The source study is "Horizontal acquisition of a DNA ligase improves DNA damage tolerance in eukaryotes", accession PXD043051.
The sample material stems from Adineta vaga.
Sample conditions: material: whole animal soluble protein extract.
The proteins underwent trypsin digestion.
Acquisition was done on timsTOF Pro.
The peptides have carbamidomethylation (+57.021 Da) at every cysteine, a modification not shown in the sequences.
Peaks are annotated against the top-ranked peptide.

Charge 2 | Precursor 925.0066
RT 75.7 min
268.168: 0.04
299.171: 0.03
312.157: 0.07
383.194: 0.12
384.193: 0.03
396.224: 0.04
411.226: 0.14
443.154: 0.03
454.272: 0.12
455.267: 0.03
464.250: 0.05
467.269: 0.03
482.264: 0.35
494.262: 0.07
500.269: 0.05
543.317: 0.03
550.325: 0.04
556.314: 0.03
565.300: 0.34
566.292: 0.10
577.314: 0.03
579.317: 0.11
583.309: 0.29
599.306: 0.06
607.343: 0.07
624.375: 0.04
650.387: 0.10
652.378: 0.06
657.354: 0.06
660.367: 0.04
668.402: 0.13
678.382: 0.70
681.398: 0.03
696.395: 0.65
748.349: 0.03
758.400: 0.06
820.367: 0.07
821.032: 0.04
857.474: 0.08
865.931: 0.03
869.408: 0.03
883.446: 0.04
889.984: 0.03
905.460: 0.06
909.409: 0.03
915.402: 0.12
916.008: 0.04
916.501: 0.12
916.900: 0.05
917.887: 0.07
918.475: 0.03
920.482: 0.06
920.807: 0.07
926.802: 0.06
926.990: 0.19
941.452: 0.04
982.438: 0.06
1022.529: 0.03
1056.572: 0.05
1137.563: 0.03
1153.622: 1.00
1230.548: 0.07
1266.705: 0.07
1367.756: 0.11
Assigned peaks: 543.32 -> y5 | 657.35 -> y6 | 758.40 -> y7 | 857.47 -> y8 | 1056.57 -> y10 | 1153.62 -> y11 | 577.31 -> y11 2+ | 1266.71 -> y12 | 1367.76 -> y13 | 268.17 -> b3 | 383.19 -> b4 | 482.26 -> b5 | 583.31 -> b6 | 696.40 -> b7 | 464.25 -> b5-H2O | 565.30 -> b6-H2O | 678.38 -> b7-H2O | 668.40 -> a7 | 916.01 -> p-H2O 2+ | 916.50 -> p-NH3 2+ | 299.17 -> int(AQV) | 312.16 -> int(PVD) | 396.22 -> int(PAQV) | 411.23 -> int(PVDV)
Possible peptides:
- APVDVTIPAQVTNLGPEK (99%)
Mods: none
Chemical formula: C82H137N21O27
Monoisotopic mass: 1847.9993 Da
Precursor mass error: -0.3 ppm
Intensity explained: 67%
Cleavages seen: 10 of 17
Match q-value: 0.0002
Observed mass: 1847.999 Da